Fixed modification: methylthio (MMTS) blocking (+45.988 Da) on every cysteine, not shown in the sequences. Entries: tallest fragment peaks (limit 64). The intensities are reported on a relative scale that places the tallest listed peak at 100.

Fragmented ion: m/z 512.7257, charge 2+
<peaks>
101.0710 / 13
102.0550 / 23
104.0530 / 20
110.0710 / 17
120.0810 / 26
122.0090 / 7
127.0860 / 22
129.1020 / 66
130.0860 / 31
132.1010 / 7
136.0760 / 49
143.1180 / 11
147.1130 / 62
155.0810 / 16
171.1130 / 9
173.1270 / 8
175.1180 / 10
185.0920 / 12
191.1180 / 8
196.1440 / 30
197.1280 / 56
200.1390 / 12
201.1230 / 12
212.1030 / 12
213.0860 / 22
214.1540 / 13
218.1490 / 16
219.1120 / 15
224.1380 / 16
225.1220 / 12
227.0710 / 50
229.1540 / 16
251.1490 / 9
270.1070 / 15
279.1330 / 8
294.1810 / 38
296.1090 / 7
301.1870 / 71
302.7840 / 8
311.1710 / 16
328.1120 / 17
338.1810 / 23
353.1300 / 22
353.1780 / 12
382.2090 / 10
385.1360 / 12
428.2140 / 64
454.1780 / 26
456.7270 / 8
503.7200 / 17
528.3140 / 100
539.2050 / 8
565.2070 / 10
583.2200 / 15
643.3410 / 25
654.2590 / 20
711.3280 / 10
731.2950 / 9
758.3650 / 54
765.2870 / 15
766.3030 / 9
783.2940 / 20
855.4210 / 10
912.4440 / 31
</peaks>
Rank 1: QLEAETGCK
Certainty: 99%
Precursor mass error: +0.3 ppm
Intensity explained: 29%
Bond coverage: 7 of 8
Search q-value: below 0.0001
Protein's organism: Homo sapiens
Observed mass: 1023.437 Da
Stretches of unproven order: Q1-L2
Fragment ions: a1 101.0710; imm. E 102.0550; y1-18 129.1020; y1-17 130.0860; y1 147.1130; a2 214.1540; b2-18 224.1380; b2-17 225.1220; y2 296.1090; y3 353.1300; b3-18 353.1780; y4 454.1780; precursor-18^2+ 503.7200; y5-18 565.2070; y5 583.2200; y6 654.2590; b7-18 711.3280; y7-18 765.2870; y7 783.2940

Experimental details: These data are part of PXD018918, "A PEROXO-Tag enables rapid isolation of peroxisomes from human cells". Source organism: Homo sapiens. The sample: strain: HEK293T; material: whole-cell lysate; extract: none (whole-cell digest); pool: Control-PEROXO and HA-PEROXO cells combined, high pH fractionated. The peptides result from digestion with trypsin. Instrument | Q Exactive HF-X.